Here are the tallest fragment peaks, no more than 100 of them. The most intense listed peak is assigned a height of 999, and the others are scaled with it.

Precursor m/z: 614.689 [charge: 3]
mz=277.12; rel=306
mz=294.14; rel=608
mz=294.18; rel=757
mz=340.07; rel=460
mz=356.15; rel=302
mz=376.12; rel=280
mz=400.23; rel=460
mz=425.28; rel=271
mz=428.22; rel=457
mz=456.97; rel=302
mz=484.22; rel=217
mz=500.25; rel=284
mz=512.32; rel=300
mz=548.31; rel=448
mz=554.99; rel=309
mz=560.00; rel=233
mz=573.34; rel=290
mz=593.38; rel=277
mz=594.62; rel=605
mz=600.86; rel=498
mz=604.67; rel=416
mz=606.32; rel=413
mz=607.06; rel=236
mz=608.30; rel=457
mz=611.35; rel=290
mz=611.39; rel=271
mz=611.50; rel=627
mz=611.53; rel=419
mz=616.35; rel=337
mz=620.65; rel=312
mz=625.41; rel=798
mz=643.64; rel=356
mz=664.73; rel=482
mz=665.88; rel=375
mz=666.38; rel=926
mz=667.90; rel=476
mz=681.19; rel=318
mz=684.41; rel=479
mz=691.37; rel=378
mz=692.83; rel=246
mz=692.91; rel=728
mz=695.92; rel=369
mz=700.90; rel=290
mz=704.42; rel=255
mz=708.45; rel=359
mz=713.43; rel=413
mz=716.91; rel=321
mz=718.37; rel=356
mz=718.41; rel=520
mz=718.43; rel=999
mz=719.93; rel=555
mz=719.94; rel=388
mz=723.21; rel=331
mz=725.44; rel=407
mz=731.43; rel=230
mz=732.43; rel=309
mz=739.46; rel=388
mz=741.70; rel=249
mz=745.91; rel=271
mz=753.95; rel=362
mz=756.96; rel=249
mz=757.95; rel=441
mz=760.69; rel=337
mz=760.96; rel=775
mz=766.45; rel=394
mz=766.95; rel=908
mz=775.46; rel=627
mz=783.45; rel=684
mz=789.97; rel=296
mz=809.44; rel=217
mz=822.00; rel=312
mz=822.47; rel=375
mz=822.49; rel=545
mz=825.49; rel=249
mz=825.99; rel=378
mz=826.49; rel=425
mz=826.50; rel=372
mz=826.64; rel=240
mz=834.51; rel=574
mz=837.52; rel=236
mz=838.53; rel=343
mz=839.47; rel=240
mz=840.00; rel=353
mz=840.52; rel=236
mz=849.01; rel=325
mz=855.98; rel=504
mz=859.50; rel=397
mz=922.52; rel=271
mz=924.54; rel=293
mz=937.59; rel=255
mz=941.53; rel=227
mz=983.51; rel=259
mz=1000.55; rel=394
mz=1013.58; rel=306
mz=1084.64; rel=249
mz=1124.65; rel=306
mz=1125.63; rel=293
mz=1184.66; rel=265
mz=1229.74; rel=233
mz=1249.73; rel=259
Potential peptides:
- AENGKLVINGKPITIFQ (confidence 90%)
Modified residues: none | Chemical formula: C84H140N22O24 | Calculated monoisotopic mass: 1841.0411 Da | Share of listed intensity explained: 12% | Cleavages seen: 7 of 16 | Observed mass: 1841.045 Da
Peak assignments:
  277.12 y2-NH3
  294.14 y2
  500.25 b5
  611.35 b12++
  667.90 b13++
  718.41 y6
  766.45 b15-NH3++
  825.49 b8
  839.47 b16-H2O++
  840.00 b16-NH3++
  1000.55 y9-NH3
  1124.65 b11
  1229.74 y11

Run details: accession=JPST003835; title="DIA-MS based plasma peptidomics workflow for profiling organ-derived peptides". Sample origin: Mus musculus. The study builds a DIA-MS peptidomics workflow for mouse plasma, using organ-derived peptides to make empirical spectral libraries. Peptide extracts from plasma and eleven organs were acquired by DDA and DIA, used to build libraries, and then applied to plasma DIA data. The sample: material: liver; extract: endogenous peptide extract. Protease: none. Instrument | timsTOF HT.